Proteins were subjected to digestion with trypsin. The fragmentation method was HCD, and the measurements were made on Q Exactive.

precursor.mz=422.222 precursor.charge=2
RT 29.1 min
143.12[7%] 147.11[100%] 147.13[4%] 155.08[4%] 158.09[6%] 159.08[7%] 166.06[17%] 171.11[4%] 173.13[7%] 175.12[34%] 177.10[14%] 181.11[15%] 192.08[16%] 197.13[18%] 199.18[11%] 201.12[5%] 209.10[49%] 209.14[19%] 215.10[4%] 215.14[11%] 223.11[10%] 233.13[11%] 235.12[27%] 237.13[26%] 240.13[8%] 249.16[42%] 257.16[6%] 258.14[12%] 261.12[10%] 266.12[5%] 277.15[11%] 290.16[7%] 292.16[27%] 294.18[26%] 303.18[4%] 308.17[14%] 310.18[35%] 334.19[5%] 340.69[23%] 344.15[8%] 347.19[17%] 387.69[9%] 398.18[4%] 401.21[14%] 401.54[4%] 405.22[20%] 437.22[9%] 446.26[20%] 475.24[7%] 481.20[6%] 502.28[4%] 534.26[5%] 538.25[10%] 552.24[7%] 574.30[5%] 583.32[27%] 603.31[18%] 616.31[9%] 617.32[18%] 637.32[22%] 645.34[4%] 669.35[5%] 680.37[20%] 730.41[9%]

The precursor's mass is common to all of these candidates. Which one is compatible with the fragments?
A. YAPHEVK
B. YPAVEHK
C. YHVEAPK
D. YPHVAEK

Answer: D
Counting the matched b and y ions gives 3 for A, 6 for B, 3 for C and 9 for D.

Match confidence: high
Peak identities: {"147.11": "y1", "347.19": "y3", "446.26": "y4", "583.32": "y5", "292.16": "y5²⁺", "680.37": "y6", "340.69": "y6²⁺", "261.12": "b2", "398.18": "b3", "258.14": "y2-H2O", "233.13": "a2", "334.19": "internal-PHV", "437.22": "internal-HVAE", "534.26": "internal-PHVAE"}
Looks chimeric with: AHVDEFK, 2+, precursor 423.21. Ions: b2 209.10, y2 294.18, b3 308.17, y4 538.25, b5 552.24, y5 637.32